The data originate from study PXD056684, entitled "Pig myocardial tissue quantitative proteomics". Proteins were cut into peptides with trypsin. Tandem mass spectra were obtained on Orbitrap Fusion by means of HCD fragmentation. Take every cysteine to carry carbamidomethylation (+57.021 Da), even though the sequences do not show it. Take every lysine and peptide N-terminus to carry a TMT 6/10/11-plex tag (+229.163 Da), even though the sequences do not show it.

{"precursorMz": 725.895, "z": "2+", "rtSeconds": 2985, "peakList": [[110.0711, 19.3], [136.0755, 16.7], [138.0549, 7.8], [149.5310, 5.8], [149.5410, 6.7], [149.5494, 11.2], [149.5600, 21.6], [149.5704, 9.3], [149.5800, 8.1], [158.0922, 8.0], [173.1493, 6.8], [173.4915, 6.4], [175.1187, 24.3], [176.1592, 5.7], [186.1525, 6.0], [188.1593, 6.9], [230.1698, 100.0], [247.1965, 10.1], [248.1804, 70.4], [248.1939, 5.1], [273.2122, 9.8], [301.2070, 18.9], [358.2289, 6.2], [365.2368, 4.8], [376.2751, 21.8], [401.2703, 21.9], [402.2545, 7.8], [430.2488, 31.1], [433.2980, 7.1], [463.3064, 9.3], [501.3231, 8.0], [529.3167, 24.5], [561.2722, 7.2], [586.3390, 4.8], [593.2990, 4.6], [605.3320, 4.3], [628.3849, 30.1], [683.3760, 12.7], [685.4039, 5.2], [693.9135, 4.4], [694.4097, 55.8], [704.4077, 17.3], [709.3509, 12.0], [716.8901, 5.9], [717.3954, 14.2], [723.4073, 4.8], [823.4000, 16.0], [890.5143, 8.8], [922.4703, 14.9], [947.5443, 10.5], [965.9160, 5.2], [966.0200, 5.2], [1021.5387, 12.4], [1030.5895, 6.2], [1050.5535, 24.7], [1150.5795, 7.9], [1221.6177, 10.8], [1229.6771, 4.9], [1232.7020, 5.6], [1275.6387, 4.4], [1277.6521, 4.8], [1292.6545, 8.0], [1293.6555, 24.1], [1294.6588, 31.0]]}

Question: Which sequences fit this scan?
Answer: AEVVVYGQGSGR (99%)

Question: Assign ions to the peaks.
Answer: 136.08 immonium Y; 158.09 y1-NH3; 175.12 y1; 230.17 cleaved tag; 273.21 a1; 301.21 b1; 402.25 a2; 430.25 b2; 501.32 a3; 529.32 b3; 561.27 y6; 628.38 b4; 716.89 parent-H2O(2+); 823.40 y8; 890.51 b6; 922.47 y9; 947.54 b7; 1021.54 y10; 1150.58 y11

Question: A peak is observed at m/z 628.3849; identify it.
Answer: Identity of m/z 628.3849: b4 - the first 4 residues (AEVV), charge 1+.

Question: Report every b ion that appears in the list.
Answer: b1, b2, b3, b4, b6 and b7.